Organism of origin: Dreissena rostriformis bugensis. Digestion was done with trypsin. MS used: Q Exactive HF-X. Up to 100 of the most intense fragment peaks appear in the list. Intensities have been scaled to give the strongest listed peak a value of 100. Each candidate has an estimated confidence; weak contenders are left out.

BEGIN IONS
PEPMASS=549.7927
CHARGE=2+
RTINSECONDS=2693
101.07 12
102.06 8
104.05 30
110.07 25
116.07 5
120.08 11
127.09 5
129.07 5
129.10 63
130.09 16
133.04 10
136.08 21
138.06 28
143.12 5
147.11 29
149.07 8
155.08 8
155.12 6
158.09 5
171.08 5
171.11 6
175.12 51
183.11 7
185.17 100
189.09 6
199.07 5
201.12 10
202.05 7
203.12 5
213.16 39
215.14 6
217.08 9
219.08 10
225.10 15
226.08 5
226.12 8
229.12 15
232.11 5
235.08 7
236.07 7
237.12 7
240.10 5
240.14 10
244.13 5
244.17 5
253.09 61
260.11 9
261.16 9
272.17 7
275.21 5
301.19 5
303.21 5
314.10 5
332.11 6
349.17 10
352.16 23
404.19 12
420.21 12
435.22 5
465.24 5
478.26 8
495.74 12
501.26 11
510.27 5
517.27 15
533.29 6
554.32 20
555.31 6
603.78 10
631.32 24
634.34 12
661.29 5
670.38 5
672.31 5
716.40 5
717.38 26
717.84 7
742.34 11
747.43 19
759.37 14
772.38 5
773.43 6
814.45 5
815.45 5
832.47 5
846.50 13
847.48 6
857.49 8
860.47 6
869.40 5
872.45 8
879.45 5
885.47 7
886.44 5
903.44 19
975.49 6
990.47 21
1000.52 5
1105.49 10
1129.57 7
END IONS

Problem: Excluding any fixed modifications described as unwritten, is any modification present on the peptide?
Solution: No modification to report.

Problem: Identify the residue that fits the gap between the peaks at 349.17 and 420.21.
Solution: Here the gap is 71.04, a match for alanine (A) with its residue mass of 71.04.

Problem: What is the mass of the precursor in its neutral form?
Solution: Using (m/z − 1.00728) × 2, the mass is 1097.571 Da.

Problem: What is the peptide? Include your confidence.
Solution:
  DHVITIASDK | near certain

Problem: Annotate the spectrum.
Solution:
- 147.11: y1
- 349.17: y3
- 420.21: y4
- 533.29: y5
- 634.34: y6
- 747.43: y7
- 846.50: y8
- 253.09: b2
- 352.16: b3
- 465.24: b4
- 129.10: y1-H2O
- 130.09: y1-NH3
- 244.13: y2-H2O
- 235.08: b2-H2O
- 225.10: a2
- 110.07: H immonium
Another precursor seems to contribute: MQEKEQLQNLNDR, charge 3, m/z 549.27; its peaks: y1 175.12, b2 260.11, y3 404.19, y4 517.27, y5 631.32, y6 759.37, y7 872.45, y8 1000.52, y9 1129.57